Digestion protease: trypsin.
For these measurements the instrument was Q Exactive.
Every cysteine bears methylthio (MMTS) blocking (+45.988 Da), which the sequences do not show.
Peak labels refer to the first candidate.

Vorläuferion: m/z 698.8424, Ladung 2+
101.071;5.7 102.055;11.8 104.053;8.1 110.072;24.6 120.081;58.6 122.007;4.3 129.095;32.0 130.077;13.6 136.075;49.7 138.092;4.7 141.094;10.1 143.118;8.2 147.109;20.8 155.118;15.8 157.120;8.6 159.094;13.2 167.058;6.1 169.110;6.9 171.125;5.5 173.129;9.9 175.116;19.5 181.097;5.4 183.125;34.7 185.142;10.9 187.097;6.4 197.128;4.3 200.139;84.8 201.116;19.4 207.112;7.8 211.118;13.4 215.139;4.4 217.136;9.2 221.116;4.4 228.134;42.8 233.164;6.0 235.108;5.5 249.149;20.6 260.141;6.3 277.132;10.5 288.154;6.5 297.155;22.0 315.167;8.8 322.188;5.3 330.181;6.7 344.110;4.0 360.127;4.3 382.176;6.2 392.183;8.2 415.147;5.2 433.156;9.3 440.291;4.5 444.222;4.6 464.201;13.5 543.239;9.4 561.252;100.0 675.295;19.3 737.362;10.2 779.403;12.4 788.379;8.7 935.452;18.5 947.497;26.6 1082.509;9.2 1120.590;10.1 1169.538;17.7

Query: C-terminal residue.
The residue is lysine (K).

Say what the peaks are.
m/z 464.201: y4
m/z 561.252: y5 +P
m/z 675.295: y6 +N
m/z 788.379: y7 +L
m/z 935.452: y8 +F
m/z 1082.509: y9 +F
m/z 1169.538: y10 +S
m/z 228.134: b2 +NL
m/z 315.167: b3 +S
m/z 297.155: b3-H2O
m/z 444.222: b4-H2O
m/z 200.139: a2
m/z 207.112: internal SF-CO
m/z 235.108: internal SF
m/z 344.110: internal PPC
m/z 382.176: internal SFF
m/z 415.147: internal PPCA
m/z 120.081: imm. F

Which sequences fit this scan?
- NLSFFLNPPCAK: high, 99%

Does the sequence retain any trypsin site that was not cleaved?
Zero missed sites.

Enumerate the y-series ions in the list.
y4, y5, y6, y7, y8, y9 and y10.

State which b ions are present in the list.
b2 and b3.

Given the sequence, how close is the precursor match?
That is an error of +1.7 ppm, since the calculated m/z is 698.8412.